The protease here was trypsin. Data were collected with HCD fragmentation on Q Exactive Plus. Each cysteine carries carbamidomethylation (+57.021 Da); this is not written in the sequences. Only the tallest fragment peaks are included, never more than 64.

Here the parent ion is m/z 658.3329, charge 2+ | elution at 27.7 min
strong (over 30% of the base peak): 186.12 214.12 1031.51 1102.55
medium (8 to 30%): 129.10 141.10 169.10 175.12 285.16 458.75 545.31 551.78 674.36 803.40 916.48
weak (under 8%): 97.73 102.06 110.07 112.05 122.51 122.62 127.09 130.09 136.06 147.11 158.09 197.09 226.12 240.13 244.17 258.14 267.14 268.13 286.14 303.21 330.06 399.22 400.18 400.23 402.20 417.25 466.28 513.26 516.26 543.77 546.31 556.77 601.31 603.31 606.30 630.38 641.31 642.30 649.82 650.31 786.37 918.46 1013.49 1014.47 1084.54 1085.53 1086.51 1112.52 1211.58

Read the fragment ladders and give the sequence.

From precursor m/z 658.3329 and charge 2+, the neutral mass comes to 1314.651 Da.

y ions: C-terminus first, starting mass water plus a proton (19.018):
y1 175.12: +156.10 = R
y2 303.21: +128.09 = K
y3 417.25: +114.04 = N
y4 545.31: +128.06 = Q
y5 674.36: +129.05 = E
y6 803.40: +129.04 = E
y7 916.48: +113.08 = L/I
y8 1031.51: +115.03 = D
y9 1102.55: +71.04 = A
From the last y ion to the intact peptide (MH+): 213.11 = a gap, perhaps G + R, or N + V

b ions in order from the N-terminus, measured from a proton (1.007):
b2 214.12: +213.11 = a gap, perhaps G + R, or N + V
b3 285.16: +71.04 = A
b4 400.18: +115.02 = D

What the steps support is <213.11>ADLEEQNKR; they leave the rest open. L = Leu or Ile.

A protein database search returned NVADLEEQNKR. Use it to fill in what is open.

NV accounts for the 213.11 gap (calc. 213.111).
Peptide mass: 1314.653 Da (calculated).

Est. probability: 99%
Explained peaks:
mz,ion
175.12,y1
303.21,y2
417.25,y3
545.31,y4
674.36,y5
803.40,y6
402.20,y6 2+
916.48,y7
458.75,y7 2+
1031.51,y8
516.26,y8 2+
1102.55,y9
551.78,y9 2+
601.31,y10 2+
214.12,b2
285.16,b3
400.18,b4
158.09,y1-NH3
400.23,y3-NH3
786.37,y6-NH3
1014.47,y8-NH3
1084.54,y9-H2O
1085.53,y9-NH3
197.09,b2-NH3
267.14,b3-H2O
268.13,b3-NH3
186.12,a2
649.82,parent-NH3 2+
286.14,internal-VAD
102.06,imm E